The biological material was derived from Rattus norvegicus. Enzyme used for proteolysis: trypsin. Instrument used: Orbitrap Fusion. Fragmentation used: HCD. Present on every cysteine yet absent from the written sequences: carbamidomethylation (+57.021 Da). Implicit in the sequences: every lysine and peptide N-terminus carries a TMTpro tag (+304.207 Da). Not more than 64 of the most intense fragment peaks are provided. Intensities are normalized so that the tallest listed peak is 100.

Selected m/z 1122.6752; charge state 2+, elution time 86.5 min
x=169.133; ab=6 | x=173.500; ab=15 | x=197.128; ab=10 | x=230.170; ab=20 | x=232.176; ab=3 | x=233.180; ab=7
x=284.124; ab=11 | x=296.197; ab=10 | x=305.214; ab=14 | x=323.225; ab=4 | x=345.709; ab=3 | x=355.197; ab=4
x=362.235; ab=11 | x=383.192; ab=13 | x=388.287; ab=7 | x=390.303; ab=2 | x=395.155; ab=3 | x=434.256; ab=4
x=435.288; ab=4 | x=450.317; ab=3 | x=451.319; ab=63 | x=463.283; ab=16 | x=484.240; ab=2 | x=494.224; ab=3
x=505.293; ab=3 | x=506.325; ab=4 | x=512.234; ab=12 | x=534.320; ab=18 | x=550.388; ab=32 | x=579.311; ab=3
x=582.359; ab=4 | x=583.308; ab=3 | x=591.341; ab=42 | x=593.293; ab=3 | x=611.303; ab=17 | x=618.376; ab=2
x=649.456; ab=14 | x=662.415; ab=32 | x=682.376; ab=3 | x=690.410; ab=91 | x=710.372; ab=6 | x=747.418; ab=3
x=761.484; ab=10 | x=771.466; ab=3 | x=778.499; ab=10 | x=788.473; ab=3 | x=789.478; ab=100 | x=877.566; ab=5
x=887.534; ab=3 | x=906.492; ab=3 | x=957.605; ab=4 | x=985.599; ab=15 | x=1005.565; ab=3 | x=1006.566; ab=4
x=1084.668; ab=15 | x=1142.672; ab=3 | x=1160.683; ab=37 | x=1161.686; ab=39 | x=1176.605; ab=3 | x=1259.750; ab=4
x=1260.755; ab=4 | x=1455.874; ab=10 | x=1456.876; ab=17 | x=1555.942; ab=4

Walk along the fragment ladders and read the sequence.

A precursor at m/z 1122.6752 with charge 2+ means a neutral mass of 2243.336 Da.

The y ions, taken from the C-terminus, build up from water plus a proton (19.018):
y1 451.319: +432.301 = K(+304.21)
y2 550.388: +99.069 = V
y3 649.456: +99.068 = V
y4 778.499: +129.043 = E
y5 877.566: +99.067 = V
y 1160.683: +283.117 = a gap (could be P + W, in either order)
y 1259.750: +99.067 = V
y 1455.874: +196.124 = a gap (could be P + V, in either order)
How far from the last y ion to MH+? 788.47 = an unresolved gap

The b ladder begins at 1.007 (a proton) and is read from the N-terminus:
b1 362.235: +361.228 = G with the terminal +304.21
b2 463.283: +101.048 = T
b3 534.320: +71.037 = A
b4 591.341: +57.021 = G
b5 690.410: +99.069 = V
b6 789.478: +99.068 = V
b8 985.599: +196.121 = a gap (could be P + V, in either order)
b9 1084.668: +99.069 = V

What the steps support is GTAGVV[196.121 Da]V[283.117 Da]VEVVK; they leave the rest open.

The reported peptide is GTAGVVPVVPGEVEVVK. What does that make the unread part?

PV weighs 196.121, for the gap of 196.121.
PGE weighs 283.117, for the gap of 283.117.
Total: 2243.339 Da calculated, 2243.336 Da from the precursor.

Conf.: 0.99
Explained peaks:
451.319: y1
550.388: y2
649.456: y3
778.499: y4
877.566: y5
1160.683: y8
1259.750: y9
1455.874: y11
362.235: b1
463.283: b2
534.320: b3
591.341: b4
690.410: b5
789.478: b6
985.599: b8
1084.668: b9
1142.672: y8-H2O
771.466: b6-H2O
435.288: a2
506.325: a3
662.415: a5
761.484: a6
957.605: a8
169.133: internal VP-CO
197.128: internal VP
284.124: internal PGE
296.197: internal VVP
383.192: internal VPGE
512.234: internal PGEVE
579.311: internal PVVPGE
611.303: internal PGEVEV
305.214: intact tag
1161.686: y8 M+1
1260.755: y9 M+1
1456.876: y11 M+1